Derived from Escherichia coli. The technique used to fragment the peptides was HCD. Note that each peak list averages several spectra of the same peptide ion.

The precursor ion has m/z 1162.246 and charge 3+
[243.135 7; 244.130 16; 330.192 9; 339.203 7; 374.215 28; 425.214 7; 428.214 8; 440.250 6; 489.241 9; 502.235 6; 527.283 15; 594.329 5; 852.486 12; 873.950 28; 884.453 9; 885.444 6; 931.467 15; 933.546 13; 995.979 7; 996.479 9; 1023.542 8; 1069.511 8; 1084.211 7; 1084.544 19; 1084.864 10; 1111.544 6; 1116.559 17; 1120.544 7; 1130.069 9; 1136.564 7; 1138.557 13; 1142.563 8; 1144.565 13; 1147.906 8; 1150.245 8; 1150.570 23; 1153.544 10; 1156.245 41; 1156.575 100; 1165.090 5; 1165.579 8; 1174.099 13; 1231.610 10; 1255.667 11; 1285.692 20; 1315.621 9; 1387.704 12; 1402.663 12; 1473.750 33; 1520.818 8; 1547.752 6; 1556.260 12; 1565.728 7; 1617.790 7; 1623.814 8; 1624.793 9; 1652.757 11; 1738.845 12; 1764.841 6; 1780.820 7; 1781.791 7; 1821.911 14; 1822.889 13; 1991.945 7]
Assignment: HPLFVTNVDDTRLDDIAAWTYRAPVEDQAR
How sure: good
Other contenders: none
PTMs: none | Molecular formula: C154H234N44O49 | Bonds covered: 9 of 29 | Stretches of unproven order: L3-D9, T11-D14, I16-R22, A23-E26, Q28-R30
Peak assignments: [(330.19, "b3-18"), (374.22, "y3"), (489.24, "y4"), (873.95, "y15^2+"), (885.44, "y8"), (931.47, "y16^2+"), (1084.21, "y28^3+"), (1084.54, "y28^3+ M+1"), (1084.86, "y28^3+ M+2"), (1116.56, "y29^3+"), (1120.54, "b10-18"), (1138.56, "b10"), (1156.25, "precursor-18^3+"), (1156.58, "precursor-17^3+"), (1165.09, "y20-18^2+"), (1165.58, "y20-17^2+"), (1174.10, "y20^2+"), (1231.61, "y21^2+"), (1547.75, "b27-17^2+"), (1556.26, "b27^2+"), (1623.81, "b14"), (1624.79, "b14 M+1"), (1738.85, "b15")]